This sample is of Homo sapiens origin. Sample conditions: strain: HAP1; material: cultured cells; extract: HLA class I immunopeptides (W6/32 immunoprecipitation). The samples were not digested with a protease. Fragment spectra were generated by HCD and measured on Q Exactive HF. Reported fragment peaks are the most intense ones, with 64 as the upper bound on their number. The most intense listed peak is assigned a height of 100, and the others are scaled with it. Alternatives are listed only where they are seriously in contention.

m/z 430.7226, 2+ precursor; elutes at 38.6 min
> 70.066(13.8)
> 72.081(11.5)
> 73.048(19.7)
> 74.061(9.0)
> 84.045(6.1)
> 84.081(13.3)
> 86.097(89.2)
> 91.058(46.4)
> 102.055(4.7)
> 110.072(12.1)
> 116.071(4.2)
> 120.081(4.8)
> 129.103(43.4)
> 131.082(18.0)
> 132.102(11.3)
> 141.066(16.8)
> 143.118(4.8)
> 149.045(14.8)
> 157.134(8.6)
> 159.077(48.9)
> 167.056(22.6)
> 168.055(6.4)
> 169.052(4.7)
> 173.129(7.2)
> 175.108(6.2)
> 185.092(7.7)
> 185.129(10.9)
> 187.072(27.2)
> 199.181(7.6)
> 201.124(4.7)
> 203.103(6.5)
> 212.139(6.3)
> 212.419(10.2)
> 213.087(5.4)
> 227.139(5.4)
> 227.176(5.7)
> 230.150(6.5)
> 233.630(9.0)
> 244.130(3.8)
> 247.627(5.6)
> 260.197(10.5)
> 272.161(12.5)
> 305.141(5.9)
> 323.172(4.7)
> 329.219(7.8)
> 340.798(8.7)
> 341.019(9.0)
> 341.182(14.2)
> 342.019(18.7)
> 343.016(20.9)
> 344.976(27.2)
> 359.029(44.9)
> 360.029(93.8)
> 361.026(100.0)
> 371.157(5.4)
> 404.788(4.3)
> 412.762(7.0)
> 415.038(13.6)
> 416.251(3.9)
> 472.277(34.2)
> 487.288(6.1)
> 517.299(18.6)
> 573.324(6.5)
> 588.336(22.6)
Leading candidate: GETTPDKL [85%]; other [15%]
Modifications: none | Chemical formula: C36H61N9O15 | Calculated monoisotopic mass: 859.4287 Da | Explained intensity: 27% | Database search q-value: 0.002 | Protein: NADH dehydrogenase [ubiquinone] flavoprotein 2, mitochondrial (NDUFV2, P19404) | Residues: 161-168 | Organism: Homo sapiens
Peaks accounted for: [(86.097, "L/I immonium"), (159.077, "a2+"), (472.277, "y4+"), (187.072, "b2+"), (341.182, "internal PDK"), (70.066, "P immonium"), (84.081, "K-NH3 immonium"), (132.102, "y1+"), (260.197, "y2+"), (74.061, "T immonium"), (573.324, "y5+"), (84.045, "E-H2O immonium"), (371.157, "b4-H2O+"), (102.055, "E immonium")]